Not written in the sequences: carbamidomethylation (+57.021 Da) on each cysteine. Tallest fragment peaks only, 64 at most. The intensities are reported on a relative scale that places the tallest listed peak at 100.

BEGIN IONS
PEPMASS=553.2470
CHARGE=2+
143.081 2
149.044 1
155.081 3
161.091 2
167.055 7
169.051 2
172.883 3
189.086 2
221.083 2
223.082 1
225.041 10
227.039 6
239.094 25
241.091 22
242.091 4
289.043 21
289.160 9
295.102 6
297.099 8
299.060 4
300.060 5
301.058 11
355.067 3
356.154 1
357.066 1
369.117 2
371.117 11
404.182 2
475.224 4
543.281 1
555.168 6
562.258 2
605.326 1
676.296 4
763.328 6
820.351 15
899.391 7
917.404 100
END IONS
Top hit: STPGSNSADGGR [very strong]
Mods: none; Calculated mass: 1104.4796 Da; Precursor mass error: -0.1 ppm; Cleavages seen: 8 of 11; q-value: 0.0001; Protein match: Zinc finger protein 185 (ZNF185, O15231); Species: Homo sapiens
Peak labels: y10 (917.404), y9 (820.351), y3 (289.160), y10-H2O (899.391), y8 (763.328), y5 (475.224), y7 (676.296), internal PG (155.081), a2 (161.091), b2 (189.086), y6 (562.258), y4 (404.182), internal PGSN (356.154)

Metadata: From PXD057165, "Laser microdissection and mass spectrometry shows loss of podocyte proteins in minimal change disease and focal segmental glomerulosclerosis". This one is from Homo sapiens. Recorded for this sample: material: kidney glomeruli (laser-microdissected, FFPE biopsy); clinical group: control (time zero kidney transplant). Digestion enzyme: trypsin. For these measurements the instrument was Q Exactive.